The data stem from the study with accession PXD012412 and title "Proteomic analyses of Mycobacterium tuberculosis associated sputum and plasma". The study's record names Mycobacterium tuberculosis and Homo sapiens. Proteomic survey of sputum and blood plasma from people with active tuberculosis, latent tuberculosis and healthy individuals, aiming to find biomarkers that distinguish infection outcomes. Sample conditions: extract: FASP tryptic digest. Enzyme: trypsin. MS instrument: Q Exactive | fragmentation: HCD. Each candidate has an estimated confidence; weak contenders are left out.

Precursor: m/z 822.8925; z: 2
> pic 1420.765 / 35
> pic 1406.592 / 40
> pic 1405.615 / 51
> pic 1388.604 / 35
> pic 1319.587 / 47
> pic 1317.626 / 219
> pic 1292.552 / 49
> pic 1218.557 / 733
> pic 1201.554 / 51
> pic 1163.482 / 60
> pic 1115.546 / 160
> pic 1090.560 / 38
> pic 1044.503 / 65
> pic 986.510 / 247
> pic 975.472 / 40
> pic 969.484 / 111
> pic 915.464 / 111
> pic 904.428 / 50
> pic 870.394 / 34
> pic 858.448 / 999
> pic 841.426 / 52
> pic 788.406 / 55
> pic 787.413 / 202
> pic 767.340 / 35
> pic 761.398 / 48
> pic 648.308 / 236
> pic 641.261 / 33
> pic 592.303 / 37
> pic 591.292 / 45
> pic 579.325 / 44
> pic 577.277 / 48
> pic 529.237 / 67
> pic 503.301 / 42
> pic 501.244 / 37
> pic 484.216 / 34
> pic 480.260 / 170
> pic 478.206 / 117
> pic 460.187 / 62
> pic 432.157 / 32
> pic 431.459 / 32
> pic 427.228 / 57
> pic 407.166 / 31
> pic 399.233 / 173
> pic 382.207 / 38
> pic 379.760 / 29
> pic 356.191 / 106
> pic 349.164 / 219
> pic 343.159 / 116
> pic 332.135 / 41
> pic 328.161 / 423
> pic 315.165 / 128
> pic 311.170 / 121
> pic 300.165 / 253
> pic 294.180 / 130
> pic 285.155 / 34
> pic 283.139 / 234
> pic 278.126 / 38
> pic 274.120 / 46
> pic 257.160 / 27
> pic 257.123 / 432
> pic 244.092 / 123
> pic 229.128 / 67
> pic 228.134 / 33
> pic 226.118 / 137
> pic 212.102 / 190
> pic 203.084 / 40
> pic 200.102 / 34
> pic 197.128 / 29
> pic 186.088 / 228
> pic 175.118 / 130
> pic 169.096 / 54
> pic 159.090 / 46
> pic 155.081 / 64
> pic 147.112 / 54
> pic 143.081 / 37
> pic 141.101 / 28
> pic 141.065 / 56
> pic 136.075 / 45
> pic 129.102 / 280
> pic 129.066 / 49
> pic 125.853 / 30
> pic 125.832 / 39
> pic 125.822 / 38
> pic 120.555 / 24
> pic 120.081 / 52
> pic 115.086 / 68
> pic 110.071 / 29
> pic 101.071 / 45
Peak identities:
* 175.118 = y1+ +R
* 349.164 = y2+ +C[+71.0371]
* 478.206 = y3+ +E
* 591.292 = y4+ +L
* 648.308 = y5+ +G
* 761.398 = y6+ +L
* 858.448 = y7+ +P
* 986.510 = y8+ +Q
* 1115.546 = y9+ +E
* 1218.557 = y10+ +C
* 1317.626 = y11+ +V
* 143.081 = b2+ +AA
* 200.102 = b3+ +G
* 257.123 = b4+ +G
* 328.161 = b5+ +A
* 427.228 = b6+ +V
* 332.135 = y2-NH3+
* 841.426 = y7-NH3+
* 969.484 = y8-NH3+
* 115.086 = a2+
* 229.128 = a4+
* 300.165 = a5+
* 399.233 = a6+
* 129.066 = internal AG
* 186.088 = internal AGG
* 203.084 = internal VC
* 226.118 = internal QP
* 228.134 = internal GAV
* 274.120 = internal AVC
* 285.155 = internal GGAV
* 460.187 = internal VCEQ
* 101.071 = Imm-Q
Candidate sequences: {"AAGGAVCEQPLGLEC[+71.0371]R": "moderate, 75%", "something unlisted": "very weak, 25%"}
Observed mass: 1643.770 Da